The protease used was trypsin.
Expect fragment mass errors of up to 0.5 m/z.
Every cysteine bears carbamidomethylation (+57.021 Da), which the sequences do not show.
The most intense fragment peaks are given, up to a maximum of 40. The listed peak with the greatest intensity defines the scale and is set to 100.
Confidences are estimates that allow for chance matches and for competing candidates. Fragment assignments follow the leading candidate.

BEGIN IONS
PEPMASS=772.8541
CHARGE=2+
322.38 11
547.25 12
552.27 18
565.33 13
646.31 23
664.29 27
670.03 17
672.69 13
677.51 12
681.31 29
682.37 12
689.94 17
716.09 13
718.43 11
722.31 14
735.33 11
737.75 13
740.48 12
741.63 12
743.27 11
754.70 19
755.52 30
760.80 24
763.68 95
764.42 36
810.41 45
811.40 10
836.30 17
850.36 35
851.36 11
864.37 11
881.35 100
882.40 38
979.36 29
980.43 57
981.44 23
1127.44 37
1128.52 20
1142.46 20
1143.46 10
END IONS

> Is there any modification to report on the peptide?
No, none.

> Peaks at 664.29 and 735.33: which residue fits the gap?
The distance between the peaks is 71.04, which fits the residue mass of alanine (A), 71.04.

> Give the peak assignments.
{"552.27": "y4+", "681.31": "y5+ +E", "810.41": "y6+ +E", "881.35": "y7+ +A", "980.43": "y8+ +V", "1127.44": "y9+ +F", "565.33": "b5+", "664.29": "b6+ +V", "735.33": "b7+ +A", "864.37": "b8+ +E", "547.25": "b5-H2O+", "646.31": "b6-H2O+", "763.68": "precursor-H2O++", "682.37": "y5+ M+1", "811.40": "y6+ M+1", "882.40": "y7+ M+1", "981.44": "y8+ M+1", "1128.52": "y9+ M+1"}

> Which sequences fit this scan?
MGTQFVAEETEFR
Estimated probability: 99%
Not ruled out: none close

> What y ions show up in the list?
y4, y5, y6, y7, y8 and y9.

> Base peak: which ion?
m/z 881.35 represents y7+, namely the last 7 residues (AEETEFR), charge 1+.

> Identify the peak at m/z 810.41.
The peak at m/z 810.41 is assigned to y6+, which represents the last 6 residues (EETEFR), charge 1+.